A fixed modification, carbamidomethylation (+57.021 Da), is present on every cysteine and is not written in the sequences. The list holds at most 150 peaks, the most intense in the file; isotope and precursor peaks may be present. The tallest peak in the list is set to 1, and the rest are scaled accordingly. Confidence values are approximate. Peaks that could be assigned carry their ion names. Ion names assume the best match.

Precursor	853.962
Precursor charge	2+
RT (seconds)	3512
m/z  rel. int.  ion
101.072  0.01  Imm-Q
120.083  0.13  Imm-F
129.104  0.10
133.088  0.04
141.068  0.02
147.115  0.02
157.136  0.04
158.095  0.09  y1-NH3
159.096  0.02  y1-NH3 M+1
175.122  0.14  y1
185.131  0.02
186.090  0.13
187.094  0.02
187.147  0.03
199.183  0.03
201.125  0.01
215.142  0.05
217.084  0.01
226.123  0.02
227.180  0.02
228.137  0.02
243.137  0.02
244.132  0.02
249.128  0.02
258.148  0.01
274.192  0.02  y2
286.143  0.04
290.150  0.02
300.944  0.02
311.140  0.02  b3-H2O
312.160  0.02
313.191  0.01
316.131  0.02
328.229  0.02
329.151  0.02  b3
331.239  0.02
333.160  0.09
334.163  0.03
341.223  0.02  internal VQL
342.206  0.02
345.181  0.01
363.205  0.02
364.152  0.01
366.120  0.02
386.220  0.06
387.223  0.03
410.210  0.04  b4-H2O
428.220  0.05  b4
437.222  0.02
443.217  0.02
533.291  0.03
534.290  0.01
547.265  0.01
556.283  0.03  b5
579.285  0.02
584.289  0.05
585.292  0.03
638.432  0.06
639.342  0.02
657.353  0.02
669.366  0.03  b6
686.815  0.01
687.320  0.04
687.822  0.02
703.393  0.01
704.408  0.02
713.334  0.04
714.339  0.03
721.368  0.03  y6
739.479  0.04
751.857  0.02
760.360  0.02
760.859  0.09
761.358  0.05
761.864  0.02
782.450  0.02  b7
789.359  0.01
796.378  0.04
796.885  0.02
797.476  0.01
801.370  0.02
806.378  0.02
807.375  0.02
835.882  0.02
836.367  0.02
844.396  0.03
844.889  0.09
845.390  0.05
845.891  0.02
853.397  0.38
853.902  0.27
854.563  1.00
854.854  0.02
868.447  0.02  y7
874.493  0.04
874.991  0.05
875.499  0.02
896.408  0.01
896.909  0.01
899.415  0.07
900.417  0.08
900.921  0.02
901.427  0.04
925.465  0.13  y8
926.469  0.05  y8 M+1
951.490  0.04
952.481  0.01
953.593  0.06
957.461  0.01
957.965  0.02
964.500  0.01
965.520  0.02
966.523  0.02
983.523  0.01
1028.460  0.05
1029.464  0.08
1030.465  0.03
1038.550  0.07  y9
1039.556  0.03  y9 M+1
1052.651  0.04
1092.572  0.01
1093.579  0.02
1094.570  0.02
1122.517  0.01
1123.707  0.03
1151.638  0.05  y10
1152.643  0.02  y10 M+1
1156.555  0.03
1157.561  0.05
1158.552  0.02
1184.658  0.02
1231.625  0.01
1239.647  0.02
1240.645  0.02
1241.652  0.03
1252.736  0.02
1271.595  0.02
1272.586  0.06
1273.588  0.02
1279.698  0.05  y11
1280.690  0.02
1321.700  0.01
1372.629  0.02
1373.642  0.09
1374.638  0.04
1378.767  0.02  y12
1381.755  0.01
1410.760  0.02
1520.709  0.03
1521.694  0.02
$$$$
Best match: [Formyl]-GDKVQLIGFGNFEVR [60%]; GDK[Formyl]VQLIGFGNFEVR [15%]
Measured neutral mass: 1705.909 Da

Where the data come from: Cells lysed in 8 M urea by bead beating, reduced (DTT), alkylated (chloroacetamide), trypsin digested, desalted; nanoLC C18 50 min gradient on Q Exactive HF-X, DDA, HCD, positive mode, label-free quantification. Recorded for this sample: material: bacterial cells; medium: meat simulation medium; time: exponential growth phase. Proteins were digested with trypsin. Instrument and fragmentation method: Q Exactive HF-X, HCD.